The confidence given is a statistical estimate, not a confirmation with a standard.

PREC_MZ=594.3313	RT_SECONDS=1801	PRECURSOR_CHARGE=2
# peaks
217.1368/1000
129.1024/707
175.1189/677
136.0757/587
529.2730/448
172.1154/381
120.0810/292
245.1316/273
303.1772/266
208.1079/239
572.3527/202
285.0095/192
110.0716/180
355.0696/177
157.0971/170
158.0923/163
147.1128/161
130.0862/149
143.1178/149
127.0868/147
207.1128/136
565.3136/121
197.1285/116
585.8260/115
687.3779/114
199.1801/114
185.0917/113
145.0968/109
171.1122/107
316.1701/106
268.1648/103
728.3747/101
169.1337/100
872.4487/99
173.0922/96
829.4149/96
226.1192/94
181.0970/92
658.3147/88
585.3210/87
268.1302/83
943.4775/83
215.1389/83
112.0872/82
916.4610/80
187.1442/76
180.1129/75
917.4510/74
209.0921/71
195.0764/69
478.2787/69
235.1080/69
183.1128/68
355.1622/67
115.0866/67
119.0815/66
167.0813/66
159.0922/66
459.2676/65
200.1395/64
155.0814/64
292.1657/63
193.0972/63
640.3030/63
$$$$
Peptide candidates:
1) QPFKDLGNLR [99%]
Modified residues: none
Formula: C53H86N16O15
Error: +1.8 ppm
Share of listed intensity explained: 21%
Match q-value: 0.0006
Species: Homo sapiens
Precursor neutral mass: 1186.648 Da
Residues the ladder does not order: Q1-P2, F3-K4, G7-L9
Peak annotations:
  112.0872 R-NH3 immonium
  120.0810 F immonium
  158.0923 y1-NH3+
  175.1189 y1+
  208.1079 b2-H2O+
  209.0921 b2-NH3+
  226.1192 b2+
  459.2676 y4+
  572.3527 y5+
  585.3210 precursor-H2O++
  585.8260 precursor-H2O++ isotope
  687.3779 y6+
Probably co-isolated: ATPSTYSGVFR/2 at m/z 593.30, with b2+ 173.0922, y4+ 478.2787, y5+ 565.3136, y6+ 728.3747, y7+ 829.4149

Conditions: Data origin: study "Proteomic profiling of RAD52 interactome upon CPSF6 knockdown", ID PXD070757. The specimen is from Homo sapiens. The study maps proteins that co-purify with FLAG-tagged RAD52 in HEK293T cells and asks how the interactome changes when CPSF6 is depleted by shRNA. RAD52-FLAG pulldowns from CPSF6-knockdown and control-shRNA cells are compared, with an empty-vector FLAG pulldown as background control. The sample: strain: HEK293T; material: cells; genotype: control shRNA; treatment: RAD52-FLAG bait; extract: anti-FLAG immunoprecipitation. Cleavage enzyme: trypsin. The peptide ions were fragmented by HCD; the mass spectrometer was Q Exactive.